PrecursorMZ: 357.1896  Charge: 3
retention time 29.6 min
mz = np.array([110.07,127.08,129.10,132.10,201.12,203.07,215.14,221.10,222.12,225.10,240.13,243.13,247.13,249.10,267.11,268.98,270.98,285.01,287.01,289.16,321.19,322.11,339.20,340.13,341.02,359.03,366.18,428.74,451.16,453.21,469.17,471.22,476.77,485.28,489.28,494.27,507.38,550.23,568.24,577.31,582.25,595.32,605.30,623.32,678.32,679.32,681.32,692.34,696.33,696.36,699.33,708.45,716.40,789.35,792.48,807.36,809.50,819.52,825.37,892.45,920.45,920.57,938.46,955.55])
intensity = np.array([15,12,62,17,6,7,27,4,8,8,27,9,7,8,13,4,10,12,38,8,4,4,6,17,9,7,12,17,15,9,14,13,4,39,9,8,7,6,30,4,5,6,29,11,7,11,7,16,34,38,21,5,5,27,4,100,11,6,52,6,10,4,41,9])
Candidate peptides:
1. IEKVEHSDL 99%
Mods: none | Formula: C46H76N12O17 | Precursor error: +1.7 ppm | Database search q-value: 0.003 | Species: Homo sapiens | Stretches of unproven order: I1-E2, V4-E5, H6-S7
Fragment assignments:
* 110.07 = imm H
* 132.10 = y(1)
* 215.14 = a(2)
* 243.13 = b(2)
* 247.13 = y(2)
* 453.21 = y(4)-H2O
* 471.22 = y(4)
* 582.25 = y(5)-H2O
* 681.32 = y(6)-H2O
* 699.33 = y(6)
* 920.45 = b(8)-H2O
* 938.46 = b(8)

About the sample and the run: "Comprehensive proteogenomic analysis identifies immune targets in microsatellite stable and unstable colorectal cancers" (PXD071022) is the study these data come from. Species: Homo sapiens. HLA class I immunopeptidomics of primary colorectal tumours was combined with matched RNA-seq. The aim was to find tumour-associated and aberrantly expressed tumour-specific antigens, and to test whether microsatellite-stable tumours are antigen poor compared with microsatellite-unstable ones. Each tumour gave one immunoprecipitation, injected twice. Conditions of this sample: material: primary tumor tissue (large intestine); clinical group: colorectal adenocarcinoma; extract: HLA class I peptides (W6/32 immunoprecipitation). Peptides analyzed as is, no protease digest. The instrument used was Orbitrap Ascend.